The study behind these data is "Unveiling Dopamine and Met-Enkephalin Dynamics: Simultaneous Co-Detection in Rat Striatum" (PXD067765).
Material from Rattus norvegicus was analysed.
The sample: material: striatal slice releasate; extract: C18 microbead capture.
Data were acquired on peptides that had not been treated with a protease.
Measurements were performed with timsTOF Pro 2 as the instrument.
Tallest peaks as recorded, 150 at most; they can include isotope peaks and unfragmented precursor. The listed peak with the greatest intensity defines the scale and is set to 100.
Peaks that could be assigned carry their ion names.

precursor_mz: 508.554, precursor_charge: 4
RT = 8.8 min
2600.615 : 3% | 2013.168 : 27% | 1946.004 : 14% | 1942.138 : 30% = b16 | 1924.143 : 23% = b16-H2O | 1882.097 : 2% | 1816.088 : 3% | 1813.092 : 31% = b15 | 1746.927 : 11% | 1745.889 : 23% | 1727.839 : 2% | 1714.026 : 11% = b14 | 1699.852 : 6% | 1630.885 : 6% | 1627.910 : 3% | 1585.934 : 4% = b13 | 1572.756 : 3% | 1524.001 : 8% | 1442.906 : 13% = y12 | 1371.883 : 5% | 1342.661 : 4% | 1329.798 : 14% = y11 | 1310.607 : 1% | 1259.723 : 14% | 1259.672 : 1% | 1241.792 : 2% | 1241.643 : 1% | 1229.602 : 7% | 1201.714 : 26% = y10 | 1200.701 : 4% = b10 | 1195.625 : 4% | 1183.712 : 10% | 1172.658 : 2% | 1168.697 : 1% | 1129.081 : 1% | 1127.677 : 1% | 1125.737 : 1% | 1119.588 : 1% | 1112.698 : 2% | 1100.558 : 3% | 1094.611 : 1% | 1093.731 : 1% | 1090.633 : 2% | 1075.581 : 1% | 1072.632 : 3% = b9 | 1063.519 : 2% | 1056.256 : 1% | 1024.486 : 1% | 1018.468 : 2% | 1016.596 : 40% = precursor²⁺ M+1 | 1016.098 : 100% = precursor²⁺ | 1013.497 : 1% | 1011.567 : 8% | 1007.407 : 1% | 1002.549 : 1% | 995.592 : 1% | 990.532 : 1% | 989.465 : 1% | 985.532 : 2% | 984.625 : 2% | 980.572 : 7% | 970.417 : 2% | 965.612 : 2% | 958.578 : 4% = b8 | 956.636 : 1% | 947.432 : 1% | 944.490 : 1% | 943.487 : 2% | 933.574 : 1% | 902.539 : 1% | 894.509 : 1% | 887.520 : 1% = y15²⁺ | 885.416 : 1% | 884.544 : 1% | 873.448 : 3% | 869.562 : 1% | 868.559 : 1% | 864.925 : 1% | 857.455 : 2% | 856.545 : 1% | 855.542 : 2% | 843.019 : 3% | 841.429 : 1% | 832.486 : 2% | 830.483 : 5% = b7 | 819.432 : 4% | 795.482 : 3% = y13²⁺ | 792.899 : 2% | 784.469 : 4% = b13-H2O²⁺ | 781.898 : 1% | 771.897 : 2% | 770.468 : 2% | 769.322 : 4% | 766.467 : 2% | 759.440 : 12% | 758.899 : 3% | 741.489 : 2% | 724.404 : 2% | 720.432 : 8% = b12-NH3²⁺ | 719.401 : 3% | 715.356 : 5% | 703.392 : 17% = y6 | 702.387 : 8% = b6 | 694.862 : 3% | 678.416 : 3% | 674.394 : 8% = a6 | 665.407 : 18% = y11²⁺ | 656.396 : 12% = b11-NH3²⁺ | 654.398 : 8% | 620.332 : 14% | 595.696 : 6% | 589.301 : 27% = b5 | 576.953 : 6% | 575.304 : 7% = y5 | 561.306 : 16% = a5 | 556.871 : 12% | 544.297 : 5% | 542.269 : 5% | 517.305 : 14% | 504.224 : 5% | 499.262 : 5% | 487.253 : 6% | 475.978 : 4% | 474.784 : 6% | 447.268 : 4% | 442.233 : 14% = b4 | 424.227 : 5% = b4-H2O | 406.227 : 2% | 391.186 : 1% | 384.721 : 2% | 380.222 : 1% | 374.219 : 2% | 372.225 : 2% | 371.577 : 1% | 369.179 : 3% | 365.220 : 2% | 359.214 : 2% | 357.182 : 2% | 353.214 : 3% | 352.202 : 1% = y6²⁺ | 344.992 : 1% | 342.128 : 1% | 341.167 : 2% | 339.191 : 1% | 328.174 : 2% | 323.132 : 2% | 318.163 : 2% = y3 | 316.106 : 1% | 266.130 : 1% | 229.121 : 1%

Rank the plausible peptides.
RTPSFLKKNKKKEKVEA
Certainty: near certain, 99%

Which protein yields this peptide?
Gamma-adducin (Add3, Q62847), residues 689 to 705.

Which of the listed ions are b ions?
b4, b5, b6, b7, b8, b9, b10, b13, b14, b15 and b16.

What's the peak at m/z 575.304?
The ion y5 accounts for m/z 575.304: the last 5 residues (EKVEA), charge 1+.

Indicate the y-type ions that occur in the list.
y3, y5, y6, y10, y11, y12, y13 and y15.